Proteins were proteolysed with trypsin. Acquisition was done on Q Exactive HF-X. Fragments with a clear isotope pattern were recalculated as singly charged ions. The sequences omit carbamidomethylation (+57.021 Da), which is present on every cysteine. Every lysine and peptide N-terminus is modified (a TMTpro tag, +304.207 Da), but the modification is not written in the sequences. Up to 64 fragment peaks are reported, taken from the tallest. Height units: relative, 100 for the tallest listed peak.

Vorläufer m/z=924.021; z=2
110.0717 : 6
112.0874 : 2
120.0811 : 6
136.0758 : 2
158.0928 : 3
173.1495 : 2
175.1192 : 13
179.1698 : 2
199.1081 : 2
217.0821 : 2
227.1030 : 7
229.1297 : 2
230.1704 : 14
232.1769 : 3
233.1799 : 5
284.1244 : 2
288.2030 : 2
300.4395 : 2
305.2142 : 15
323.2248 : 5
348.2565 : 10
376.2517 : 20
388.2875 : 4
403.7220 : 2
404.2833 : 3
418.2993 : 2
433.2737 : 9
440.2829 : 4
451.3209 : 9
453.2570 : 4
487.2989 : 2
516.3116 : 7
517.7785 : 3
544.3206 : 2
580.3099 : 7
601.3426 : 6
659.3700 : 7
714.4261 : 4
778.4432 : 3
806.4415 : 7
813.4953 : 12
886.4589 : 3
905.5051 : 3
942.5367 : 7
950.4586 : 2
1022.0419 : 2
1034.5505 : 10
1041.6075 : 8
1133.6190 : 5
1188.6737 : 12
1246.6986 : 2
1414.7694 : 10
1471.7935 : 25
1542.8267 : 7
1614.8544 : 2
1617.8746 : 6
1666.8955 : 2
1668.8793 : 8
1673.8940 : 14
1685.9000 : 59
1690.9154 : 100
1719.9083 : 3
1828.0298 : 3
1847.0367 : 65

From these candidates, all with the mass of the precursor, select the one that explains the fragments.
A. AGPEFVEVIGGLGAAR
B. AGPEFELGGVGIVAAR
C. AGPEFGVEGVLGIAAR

Selected: A, AGPEFVEVIGGLGAAR. Totals of matched b and y ions: 19 for A, 9 for B and 10 for C.

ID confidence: firm
Marked peaks: 175.12: y1 | 487.30: y5 | 544.32: y6 | 601.34: y7 | 714.43: y8 | 813.50: y9 | 942.54: y10 | 1041.61: y11 | 1188.67: y12 | 1414.77: y14 | 1471.79: y15 | 376.25: b1 | 433.27: b2 | 659.37: b4 | 806.44: b5 | 905.51: b6 | 1034.55: b7 | 1133.62: b8 | 1246.70: b9 | 158.09: y1-NH3 | 229.13: y2-NH3 | 348.26: a1 | 778.44: a5 | 1847.04: precursor | 284.12: int(GPE) | 112.09: immonium R-NH3 | 120.08: immonium F | 305.21: tag ion